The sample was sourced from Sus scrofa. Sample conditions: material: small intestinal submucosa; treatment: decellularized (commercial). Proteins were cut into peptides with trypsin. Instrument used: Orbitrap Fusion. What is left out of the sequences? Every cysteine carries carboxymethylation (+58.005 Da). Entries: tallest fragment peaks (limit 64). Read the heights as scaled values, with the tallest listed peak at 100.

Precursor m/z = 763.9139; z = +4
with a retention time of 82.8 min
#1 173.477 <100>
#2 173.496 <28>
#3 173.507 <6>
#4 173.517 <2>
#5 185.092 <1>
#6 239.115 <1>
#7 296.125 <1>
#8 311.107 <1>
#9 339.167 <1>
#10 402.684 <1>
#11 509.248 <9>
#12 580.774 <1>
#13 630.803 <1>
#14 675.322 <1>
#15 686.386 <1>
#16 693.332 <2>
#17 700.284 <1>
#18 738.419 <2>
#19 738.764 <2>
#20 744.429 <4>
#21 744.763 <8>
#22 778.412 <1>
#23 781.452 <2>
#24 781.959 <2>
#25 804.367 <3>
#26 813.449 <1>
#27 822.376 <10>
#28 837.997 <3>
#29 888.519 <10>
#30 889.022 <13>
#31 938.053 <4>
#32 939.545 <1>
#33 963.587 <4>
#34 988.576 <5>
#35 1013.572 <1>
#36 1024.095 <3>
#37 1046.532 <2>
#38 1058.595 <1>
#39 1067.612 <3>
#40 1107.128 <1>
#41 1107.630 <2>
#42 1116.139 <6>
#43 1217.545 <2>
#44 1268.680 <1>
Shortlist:
#1 THAAGAPSEPSATVTIEELARPPPPTLTIK - 90%
Modified residues: none; Chemical formula: C135H222N36O44; Matched intensity: 39%; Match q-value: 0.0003; Measured neutral mass: 3051.626 Da; Order not fixed by the main ion series: T1-H2, A3-A6, P7-S8, E17-R21, P22-K30
Marked peaks:
963.59,y9
781.45,y14(2+)
838.00,y15(2+) +I
888.52,y16(2+) +T
938.05,y17(2+) +V
988.58,y18(2+) +T
1024.10,y19(2+) +A
1067.61,y20(2+) +S
1116.14,y21(2+) +P
744.43,y21(3+)
239.12,b2 +TH
509.25,b6
693.33,b8 +PS
822.38,b9 +E
1107.13,y21-H2O(2+)
1107.63,y21-NH3(2+)
675.32,b8-H2O
804.37,b9-H2O
402.68,b9-H2O(2+)
580.77,b13-H2O(2+)
744.76,y21(3+) isotope
781.96,y14(2+) isotope
889.02,y16(2+) isotope